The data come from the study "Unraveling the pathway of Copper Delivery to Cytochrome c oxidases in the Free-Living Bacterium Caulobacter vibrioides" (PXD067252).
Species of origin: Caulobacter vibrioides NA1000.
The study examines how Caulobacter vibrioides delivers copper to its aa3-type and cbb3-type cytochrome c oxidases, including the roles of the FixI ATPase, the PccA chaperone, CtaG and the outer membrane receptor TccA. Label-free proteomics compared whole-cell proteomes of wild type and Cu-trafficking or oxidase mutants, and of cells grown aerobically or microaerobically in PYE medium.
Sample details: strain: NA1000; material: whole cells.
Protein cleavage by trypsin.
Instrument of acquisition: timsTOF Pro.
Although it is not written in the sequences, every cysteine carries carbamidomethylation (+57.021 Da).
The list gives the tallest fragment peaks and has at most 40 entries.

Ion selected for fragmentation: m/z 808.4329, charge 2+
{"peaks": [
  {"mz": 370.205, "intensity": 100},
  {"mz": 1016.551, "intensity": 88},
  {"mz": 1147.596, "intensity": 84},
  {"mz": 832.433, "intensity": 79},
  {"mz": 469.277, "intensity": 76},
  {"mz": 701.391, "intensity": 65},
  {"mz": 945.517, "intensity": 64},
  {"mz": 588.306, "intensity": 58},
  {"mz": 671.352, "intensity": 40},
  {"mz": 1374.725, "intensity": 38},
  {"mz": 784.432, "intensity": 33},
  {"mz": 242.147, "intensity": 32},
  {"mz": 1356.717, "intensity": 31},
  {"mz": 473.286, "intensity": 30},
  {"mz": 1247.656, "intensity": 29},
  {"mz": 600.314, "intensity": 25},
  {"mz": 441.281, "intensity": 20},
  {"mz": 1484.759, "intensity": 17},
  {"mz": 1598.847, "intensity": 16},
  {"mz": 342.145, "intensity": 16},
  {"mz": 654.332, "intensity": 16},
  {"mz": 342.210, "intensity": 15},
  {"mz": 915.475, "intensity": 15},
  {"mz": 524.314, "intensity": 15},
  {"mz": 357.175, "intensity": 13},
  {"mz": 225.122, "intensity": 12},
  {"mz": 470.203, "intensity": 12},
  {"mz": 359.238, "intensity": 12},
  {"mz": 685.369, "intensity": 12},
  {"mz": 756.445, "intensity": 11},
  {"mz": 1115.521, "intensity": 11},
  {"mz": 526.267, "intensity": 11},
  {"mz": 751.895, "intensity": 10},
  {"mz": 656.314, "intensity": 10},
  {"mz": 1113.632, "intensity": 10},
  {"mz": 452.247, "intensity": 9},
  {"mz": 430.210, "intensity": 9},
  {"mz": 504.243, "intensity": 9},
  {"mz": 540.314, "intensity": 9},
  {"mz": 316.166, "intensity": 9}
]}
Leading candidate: LQQVMALMLDNAIR
Chance of being right: 0.99
PTMs: none; Elemental formula: C69H122N20O20S2; Theoretical neutral mass: 1614.8586 Da; Explained intensity: 85%; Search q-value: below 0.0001; Neutral mass: 1614.851 Da; Order taken from the database: A12-R14
Ions assigned: {"370.205": "b3", "1016.551": "y9", "1147.596": "y10", "832.433": "y7", "469.277": "b4", "701.391": "y6", "945.517": "y8", "588.306": "y5", "671.352": "b6", "1374.725": "y12", "784.432": "b7", "242.147": "b2", "1356.717": "y12-H2O", "473.286": "y4", "600.314": "b5", "441.281": "a4", "1484.759": "y13-H2O", "654.332": "b6-NH3", "342.210": "a3", "915.475": "b8", "225.122": "b2-NH3", "359.238": "y3", "756.445": "a7", "751.895": "y13++", "452.247": "b4-NH3", "430.210": "internal QVMA", "316.166": "internal MAL"}